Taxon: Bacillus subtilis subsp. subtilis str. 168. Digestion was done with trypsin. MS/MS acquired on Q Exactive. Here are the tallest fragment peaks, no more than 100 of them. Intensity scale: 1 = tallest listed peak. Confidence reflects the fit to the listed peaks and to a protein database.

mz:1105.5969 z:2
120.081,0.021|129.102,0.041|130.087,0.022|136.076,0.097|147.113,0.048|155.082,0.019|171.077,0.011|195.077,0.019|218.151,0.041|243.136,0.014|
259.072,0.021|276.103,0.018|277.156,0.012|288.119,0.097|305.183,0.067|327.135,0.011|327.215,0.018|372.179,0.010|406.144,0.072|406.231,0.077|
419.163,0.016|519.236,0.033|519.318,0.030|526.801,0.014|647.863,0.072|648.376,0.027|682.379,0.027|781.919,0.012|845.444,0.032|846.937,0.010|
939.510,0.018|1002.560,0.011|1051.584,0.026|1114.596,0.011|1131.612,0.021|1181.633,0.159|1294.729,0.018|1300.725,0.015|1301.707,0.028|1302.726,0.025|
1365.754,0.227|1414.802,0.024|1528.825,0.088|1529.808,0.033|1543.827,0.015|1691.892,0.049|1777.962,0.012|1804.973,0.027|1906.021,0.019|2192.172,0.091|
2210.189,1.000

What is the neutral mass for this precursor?
Take the m/z, subtract 1.00728, multiply what remains by 2, and you get 2209.179 Da.

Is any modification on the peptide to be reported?
No, nothing to report.

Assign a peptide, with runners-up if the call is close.
RGIPVWTEIELAYYLTSAK (secure, 99%)

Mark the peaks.
m/z 2210.19: p
m/z 1365.75: b12
m/z 1181.63: b10
m/z 136.08: imm(Y)
m/z 1528.83: b13
m/z 406.23: y4
m/z 647.86: b11(2+)
m/z 305.18: y3
m/z 1691.89: b14
m/z 147.11: y1
m/z 218.15: y2
m/z 129.10: y1-H2O
m/z 845.44: y7
m/z 519.32: y5
m/z 1804.97: b15
m/z 682.38: y6
m/z 130.09: y1-NH3
m/z 1906.02: b16
m/z 1294.73: b11
m/z 327.22: b3
m/z 939.51: b8
m/z 526.80: b9(2+)
m/z 372.18: int. EIE

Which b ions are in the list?
b3, b8, b9, b10, b11, b12, b13, b14, b15 and b16.

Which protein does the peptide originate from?
UDP-N-acetylmuramoylalanine--D-glutamate ligase (murD, Q03522), residues 96 to 114.

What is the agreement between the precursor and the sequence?
The calculated m/z is 1105.5964, so the error is +0.4 ppm.

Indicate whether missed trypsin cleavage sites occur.
1 in total, after R1.